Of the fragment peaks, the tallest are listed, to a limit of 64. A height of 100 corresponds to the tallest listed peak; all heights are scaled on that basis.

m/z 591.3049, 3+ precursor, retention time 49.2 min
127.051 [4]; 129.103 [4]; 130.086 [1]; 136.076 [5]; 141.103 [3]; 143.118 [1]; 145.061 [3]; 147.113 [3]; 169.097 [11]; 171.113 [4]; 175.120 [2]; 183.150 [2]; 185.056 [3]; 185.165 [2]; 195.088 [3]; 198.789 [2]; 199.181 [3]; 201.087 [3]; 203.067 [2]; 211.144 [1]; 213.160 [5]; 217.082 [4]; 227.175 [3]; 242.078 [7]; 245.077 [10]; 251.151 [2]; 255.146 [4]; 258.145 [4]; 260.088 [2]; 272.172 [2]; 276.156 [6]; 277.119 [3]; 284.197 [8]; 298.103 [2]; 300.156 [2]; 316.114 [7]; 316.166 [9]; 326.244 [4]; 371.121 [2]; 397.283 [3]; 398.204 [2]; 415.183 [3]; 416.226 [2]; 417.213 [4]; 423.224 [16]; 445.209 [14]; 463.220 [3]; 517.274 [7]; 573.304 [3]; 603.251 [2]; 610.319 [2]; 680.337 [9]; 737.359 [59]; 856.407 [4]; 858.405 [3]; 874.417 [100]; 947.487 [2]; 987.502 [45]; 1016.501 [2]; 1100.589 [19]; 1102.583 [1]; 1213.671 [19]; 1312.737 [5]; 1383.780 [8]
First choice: GSDEAVLLIHGYTGSPR (near certain, 99%)
Monoisotopic mass: 1770.8901 Da
Cleavages seen: 14 of 16
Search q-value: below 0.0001
Source protein: Alpha/beta fold hydrolase (FUT82_12860, A0A0B7GWZ7)
Interpreted peaks: {"127.051": "b2-H2O", "136.076": "Y immonium", "143.118": "internal-AV-CO", "145.061": "b2", "171.113": "internal-AV", "175.120": "y1", "185.056": "internal-SD-H2O", "185.165": "internal-VL-CO", "195.088": "internal-HG", "199.181": "internal-LL-CO", "201.087": "internal-EA", "203.067": "internal-SD", "213.160": "internal-VL", "217.082": "internal-DE-CO", "227.175": "internal-LL", "242.078": "b3-H2O", "245.077": "internal-DE", "251.151": "internal-IH", "255.146": "y2-NH3", "260.088": "b3", "272.172": "y2", "284.197": "internal-AVL", "298.103": "internal-DEA-H2O", "300.156": "internal-EAV", "316.114": "internal-DEA", "326.244": "internal-VLL", "371.121": "b4-H2O", "397.283": "internal-AVLL", "415.183": "internal-DEAV", "416.226": "y4", "517.274": "y5", "680.337": "y6", "737.359": "y7", "856.407": "y8-H2O", "874.417": "y8", "987.502": "y9", "1100.589": "y10", "1213.671": "y11", "1312.737": "y12", "1383.780": "y13"}

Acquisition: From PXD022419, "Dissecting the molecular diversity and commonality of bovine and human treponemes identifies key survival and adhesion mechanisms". Conditions of this sample: organism: Treponema phagedenis; material: cell pellet. Protein cleavage by trypsin. Instrument | Q Exactive.